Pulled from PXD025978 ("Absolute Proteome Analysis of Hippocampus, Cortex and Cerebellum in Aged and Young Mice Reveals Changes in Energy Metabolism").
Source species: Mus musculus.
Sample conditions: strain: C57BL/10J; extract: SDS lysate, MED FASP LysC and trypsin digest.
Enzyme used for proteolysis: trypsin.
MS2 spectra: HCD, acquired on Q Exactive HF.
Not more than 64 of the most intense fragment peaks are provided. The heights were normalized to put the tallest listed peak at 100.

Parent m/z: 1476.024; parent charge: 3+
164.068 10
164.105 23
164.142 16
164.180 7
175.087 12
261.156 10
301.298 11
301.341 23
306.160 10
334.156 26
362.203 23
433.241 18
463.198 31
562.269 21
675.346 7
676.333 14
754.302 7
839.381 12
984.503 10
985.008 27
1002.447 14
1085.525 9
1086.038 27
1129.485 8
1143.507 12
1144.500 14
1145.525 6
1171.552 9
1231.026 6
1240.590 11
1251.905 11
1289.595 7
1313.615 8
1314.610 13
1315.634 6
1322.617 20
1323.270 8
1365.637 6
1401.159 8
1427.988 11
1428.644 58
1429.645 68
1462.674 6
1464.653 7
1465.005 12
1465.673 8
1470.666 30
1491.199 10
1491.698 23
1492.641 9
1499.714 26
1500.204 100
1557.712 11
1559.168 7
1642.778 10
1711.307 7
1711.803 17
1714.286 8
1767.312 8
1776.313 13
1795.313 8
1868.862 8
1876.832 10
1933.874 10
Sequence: FWEVISDEHGIDPTGTYHGDSDLQLERINVYYNEATGGK [fairly confident]
Mods: none
Formula: C196H285N51O67
Explained intensity: 42%
Cleavages seen: 16 of 38
From protein: Tubulin beta-4B chain (Tubb4b, P68372)
Location: 20-58
Species: Mus musculus
Measured neutral mass: 4425.050 Da
Explained peaks:
mz,ion
261.156,y3
306.160,a2
334.156,b2
362.203,y4
433.241,y5
463.198,b3
562.269,b4
675.346,b5
676.333,y7
839.381,y8
984.503,y17(2+)
1002.447,y9
1085.525,y19(2+)
1143.507,b9
1171.552,y21(2+)
1313.615,b11
1428.644,b12
1429.645,b12 13C
1462.674,b26-18(2+)
1491.199,y27-17(2+)
1491.698,y27-17(2+) 13C
1499.714,y27(2+)